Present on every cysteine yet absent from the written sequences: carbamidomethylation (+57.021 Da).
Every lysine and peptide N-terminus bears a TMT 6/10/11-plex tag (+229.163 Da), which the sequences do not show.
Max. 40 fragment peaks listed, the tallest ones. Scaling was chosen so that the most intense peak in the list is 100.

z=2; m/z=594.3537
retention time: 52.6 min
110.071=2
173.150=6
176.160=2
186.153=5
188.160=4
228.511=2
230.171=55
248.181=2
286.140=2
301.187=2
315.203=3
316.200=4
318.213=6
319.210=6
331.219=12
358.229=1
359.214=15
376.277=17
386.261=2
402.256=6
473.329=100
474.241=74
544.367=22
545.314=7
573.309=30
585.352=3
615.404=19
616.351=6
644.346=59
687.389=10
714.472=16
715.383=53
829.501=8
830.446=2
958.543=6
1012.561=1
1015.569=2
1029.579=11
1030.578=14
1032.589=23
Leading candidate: EDVAAPK, probability 99%
Molecular formula: C47[13C]8H92N10[15N]2O16; Calculated mass: 1186.6963 Da; Precursor mass error: -2.9 ppm; Explained intensity: 82%; Backbone bonds with an ion: 6 of 6; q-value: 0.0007; Neutral mass: 1186.693 Da
Fragment matches: intact tag = 230.171, int DVA = 286.140, a1 = 331.219, b1 = 359.214, y1 = 376.277, y2 = 473.329, b2 = 474.241, y3 = 544.367, a3 = 545.314, b3 = 573.309, precursor-H2O++ = 585.352, y4 = 615.404, a4 = 616.351, b4 = 644.346, a5 = 687.389, y5 = 714.472, b5 = 715.383, y6 = 829.501

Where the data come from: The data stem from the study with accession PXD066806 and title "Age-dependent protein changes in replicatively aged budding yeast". In terms of species, the sample is from Saccharomyces cerevisiae. Proteins were cut into peptides with trypsin. Spectra were acquired on Q Exactive.